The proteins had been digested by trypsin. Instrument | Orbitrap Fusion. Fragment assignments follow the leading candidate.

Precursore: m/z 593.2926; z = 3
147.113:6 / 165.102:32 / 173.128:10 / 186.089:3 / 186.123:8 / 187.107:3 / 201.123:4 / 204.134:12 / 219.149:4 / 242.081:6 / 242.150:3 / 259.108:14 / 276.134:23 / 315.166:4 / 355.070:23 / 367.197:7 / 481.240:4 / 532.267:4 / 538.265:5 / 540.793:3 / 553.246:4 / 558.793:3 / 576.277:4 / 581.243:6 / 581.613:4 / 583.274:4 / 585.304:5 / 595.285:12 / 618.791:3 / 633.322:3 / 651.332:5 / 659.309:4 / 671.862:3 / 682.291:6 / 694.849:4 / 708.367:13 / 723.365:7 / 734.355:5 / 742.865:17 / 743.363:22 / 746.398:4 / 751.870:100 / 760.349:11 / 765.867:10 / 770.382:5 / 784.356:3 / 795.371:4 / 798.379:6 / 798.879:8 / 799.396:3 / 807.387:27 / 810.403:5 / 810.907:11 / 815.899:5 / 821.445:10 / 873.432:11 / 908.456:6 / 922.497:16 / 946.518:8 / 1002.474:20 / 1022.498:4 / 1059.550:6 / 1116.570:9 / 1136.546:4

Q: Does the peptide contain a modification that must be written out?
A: No.

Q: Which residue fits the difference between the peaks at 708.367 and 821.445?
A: Gap of 113.078 observed, consistent with residue mass 113.084 for leucine or isoleucine (L/I).

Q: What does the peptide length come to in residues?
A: Number of residues: 17.

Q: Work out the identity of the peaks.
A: 751.870: y15^2+, 276.134: b2, 743.363: y15-NH3^2+, 742.865: y15-H2O^2+, 922.497: y8, 259.108: b2-NH3, 708.367: y6, 595.285: y5, 204.134: y2, 821.445: y7, 1116.570: y10, 186.123: y2-H2O, 723.365: y14^2+, 367.197: y3, 147.113: y1, 1059.550: y9, 815.899: y16^2+, 651.332: y12^2+, 585.304: y11-H2O^2+, 481.240: y4, 694.849: y13^2+, 187.107: y2-NH3, 558.793: y10^2+

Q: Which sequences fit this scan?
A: FQGGSNAGHTIINNYGK, 0.99

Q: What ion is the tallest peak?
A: m/z 751.870 is labelled y15^2+, which refers to the last 15 residues (GGSNAGHTIINNYGK), charge 2+.